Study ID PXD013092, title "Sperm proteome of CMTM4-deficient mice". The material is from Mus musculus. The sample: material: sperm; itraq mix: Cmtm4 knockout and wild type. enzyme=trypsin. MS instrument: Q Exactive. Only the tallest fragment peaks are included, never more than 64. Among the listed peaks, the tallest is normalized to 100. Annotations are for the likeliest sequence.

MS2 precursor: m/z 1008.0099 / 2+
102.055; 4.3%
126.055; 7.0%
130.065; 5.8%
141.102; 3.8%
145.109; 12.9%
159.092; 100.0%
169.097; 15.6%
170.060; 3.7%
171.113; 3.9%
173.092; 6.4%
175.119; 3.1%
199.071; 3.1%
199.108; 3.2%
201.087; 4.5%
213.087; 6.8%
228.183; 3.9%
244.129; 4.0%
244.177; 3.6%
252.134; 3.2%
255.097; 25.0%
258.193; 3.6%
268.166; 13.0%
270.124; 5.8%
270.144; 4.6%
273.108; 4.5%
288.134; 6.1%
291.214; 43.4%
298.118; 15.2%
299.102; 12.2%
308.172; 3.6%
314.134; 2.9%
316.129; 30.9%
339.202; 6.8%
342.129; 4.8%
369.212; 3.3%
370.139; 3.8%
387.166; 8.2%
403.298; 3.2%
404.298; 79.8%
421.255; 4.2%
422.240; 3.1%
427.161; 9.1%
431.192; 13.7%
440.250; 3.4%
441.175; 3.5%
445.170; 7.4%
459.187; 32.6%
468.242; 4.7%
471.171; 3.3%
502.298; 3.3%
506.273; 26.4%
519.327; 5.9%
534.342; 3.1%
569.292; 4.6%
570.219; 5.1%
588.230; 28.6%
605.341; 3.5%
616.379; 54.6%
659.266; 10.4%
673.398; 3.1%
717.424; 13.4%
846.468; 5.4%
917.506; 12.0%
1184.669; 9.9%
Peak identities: 102.055 is imm(E), 141.102 is int(PA-CO), 145.109 is whole tag, 159.092 is imm(W), 169.097 is int(PA), 171.113 is int(AV), 173.092 is int(AT), 199.108 is int(TP), 201.087 is int(EA), 213.087 is int(PD), 244.129 is int(AAT), 252.134 is int(ATP-H2O), 255.097 is b(2)-H2O, 268.166 is int(PAV), 270.144 is int(ATP), 273.108 is b(2), 288.134 is int(EW-CO), 291.214 is y(1), 298.118 is int(EW-H2O), 314.134 is int(TPD), 316.129 is int(EW), 339.202 is int(PAVA), 369.212 is int(TPAV), 387.166 is int(WEA), 404.298 is y(2), 427.161 is int(EWE-H2O), 431.192 is a(3), 441.175 is b(3)-H2O, 445.170 is int(EWE), 459.187 is b(3), 468.242 is int(PAVAE), 502.298 is y(3)-NH3, 519.327 is y(3), 569.292 is int(PAVAET), 570.219 is b(4)-H2O, 588.230 is b(4), 616.379 is y(4), 659.266 is b(5), 717.424 is y(5), 846.468 is y(6), 917.506 is y(7), 1184.669 is y(10)
Hits:
* [Acetyl]-TEWEAATPAVAETPDIK[iTRAQ4plex] (99%)
Mods: acetylation on the N-terminus and an iTRAQ 4-plex tag on K17
Formula: C87[13C]3H139N20[15N]O31
Share of listed intensity explained: 84%
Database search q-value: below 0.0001